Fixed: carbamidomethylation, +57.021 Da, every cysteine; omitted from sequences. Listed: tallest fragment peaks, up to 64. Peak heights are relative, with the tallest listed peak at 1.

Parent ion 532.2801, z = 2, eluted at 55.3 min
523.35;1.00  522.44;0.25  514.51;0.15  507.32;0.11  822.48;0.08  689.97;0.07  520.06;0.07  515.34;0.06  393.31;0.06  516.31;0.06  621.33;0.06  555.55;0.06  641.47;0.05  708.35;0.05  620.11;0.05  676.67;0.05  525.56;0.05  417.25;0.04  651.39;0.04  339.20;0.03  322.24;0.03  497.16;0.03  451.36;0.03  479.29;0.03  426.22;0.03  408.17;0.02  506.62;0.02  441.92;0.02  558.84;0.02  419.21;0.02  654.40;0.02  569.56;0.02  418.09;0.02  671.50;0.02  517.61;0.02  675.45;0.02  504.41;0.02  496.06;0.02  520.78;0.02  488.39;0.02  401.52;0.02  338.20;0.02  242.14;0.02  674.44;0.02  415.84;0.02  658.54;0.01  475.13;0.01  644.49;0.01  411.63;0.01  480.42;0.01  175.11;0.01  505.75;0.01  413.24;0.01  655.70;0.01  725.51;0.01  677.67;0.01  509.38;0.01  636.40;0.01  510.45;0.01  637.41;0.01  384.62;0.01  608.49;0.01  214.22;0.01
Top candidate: QLNSVEAFR
Reliability: 0.99
Monoisotopic mass: 1062.5458 Da | Cleavages seen: 6 of 8 | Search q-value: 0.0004 | Protein match: Thioredoxin domain-containing protein (NWMN_2435, A0A0H3KF56) | Precursor neutral mass: 1062.546 Da
Assignments:
y2	322.24
b3-NH3	339.20
y3	393.31
b4-NH3	426.22
y4	522.44
parent-H2O²⁺	523.35
y5	621.33
y6	708.35
y7	822.48

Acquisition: The sample under study is from Staphylococcus aureus subsp. aureus str. Newman. The digestion used trypsin. Acquired with CID fragmentation. MS2 resolution: low (0.5 m/z tolerance).